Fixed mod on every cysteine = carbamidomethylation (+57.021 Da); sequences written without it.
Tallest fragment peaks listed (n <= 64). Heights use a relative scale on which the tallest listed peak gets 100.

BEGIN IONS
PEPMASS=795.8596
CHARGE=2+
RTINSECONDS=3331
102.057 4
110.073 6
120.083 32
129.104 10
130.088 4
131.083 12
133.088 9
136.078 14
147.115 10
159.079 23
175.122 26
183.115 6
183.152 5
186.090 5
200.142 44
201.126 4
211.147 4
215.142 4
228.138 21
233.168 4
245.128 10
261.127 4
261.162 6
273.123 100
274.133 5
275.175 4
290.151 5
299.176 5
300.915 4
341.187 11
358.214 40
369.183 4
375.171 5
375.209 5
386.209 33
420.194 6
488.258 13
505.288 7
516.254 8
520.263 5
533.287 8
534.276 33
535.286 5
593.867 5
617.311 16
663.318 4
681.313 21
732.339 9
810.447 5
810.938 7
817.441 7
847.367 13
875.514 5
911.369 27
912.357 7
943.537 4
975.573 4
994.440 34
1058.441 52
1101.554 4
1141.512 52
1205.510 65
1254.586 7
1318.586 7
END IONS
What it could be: {"SANIFFDDM[+15.9949]PFDR": "99%"}
Chemical formula: C71H99N17O23S
Theoretical neutral mass: 1589.6820 Da
Error: +14.2 ppm
Backbone bonds with an ion: 9 of 12
Protein: Putative aldehyde dehydrogenase AldA (BTBSAS_90104, A0A1D2JTI4)
Residues: 257-269
Order not shown by the fragments: S1-A2, P10-F11
Assignments: [(175.122, "y1 +R"), (290.151, "y2 +D"), (534.276, "y4 +PF"), (681.313, "y5 +M[+15.9949]"), (911.369, "y7 +DD"), (1058.441, "y8 +F"), (1205.510, "y9 +F"), (1318.586, "y10 +I"), (159.079, "b2 +SA"), (273.123, "b3 +N"), (386.209, "b4 +I"), (420.194, "y3-NH3"), (617.311, "y5-CH4SO"), (732.339, "y6-CH4SO"), (847.367, "y7-CH4SO"), (994.440, "y8-CH4SO"), (1141.512, "y9-CH4SO"), (369.183, "b4-NH3"), (516.254, "b5-NH3"), (663.318, "b6-NH3"), (131.083, "a2"), (245.128, "a3"), (358.214, "a4"), (186.090, "int AN"), (200.142, "int NI-CO"), (228.138, "int NI"), (233.168, "int IF-CO"), (261.162, "int IF"), (299.176, "int ANI"), (375.209, "int NIF"), (120.083, "immonium F")]

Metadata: Recorded for this sample: material: bacterial cells; medium: meat simulation medium; time: exponential growth phase. Proteins were digested with trypsin. Instrument: Q Exactive HF-X; fragmentation: HCD.